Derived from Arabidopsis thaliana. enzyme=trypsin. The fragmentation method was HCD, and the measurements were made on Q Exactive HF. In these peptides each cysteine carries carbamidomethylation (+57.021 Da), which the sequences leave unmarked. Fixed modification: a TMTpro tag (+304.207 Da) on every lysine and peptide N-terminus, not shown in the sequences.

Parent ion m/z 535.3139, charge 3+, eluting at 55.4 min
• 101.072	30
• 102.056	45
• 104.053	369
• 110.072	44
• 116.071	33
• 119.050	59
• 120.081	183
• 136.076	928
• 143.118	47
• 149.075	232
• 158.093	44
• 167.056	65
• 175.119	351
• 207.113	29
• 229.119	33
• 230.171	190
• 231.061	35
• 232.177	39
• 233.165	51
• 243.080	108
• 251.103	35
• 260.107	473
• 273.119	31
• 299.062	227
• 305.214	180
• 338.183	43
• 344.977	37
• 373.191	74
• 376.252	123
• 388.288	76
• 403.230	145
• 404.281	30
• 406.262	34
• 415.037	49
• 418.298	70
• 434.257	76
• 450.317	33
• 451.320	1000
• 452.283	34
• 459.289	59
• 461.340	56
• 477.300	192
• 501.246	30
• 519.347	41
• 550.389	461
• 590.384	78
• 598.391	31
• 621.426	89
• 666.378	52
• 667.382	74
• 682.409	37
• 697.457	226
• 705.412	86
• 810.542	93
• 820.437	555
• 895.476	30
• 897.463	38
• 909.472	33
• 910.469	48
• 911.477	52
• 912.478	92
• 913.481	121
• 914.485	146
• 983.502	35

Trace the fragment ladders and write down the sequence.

The uncharged mass of the precursor at m/z 535.3139 (3+) is 1602.920 Da.

With water plus a proton (19.018) as the starting point, the y ladder from the C-terminus reads:
y1 451.320: +432.302 = K(+304.21)
y2 550.389: +99.069 = V
y3 621.426: +71.037 = A
From the final y ion to the full peptide (MH+): 982.50 = an unassigned stretch

b ladder, read from the N-terminal end, beginning with a proton (1.007):
b1 376.252: +375.245 = A with the terminal +304.21
b2 477.300: +101.048 = T
b3 590.384: +113.084 = L/I
b4 705.412: +115.028 = D
b5 820.437: +115.025 = D
b6 983.502: +163.065 = Y
From: last b ion; to: whole peptide (MH+ - H2O); difference: 602.41 = an unassigned stretch

The spectrum is assigned to ATLDDYAVK, calculated mass 1602.911 Da. These steps cannot tell L from I.

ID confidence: almost certain, 99%
Ion assignments:
451.320	y1
550.389	y2
621.426	y3
376.252	b1
477.300	b2
590.384	b3
705.412	b4
820.437	b5
983.502	b6
459.289	b2-H2O
229.119	int. LD
231.061	int. DD
136.076	immonium Y
305.214	intact tag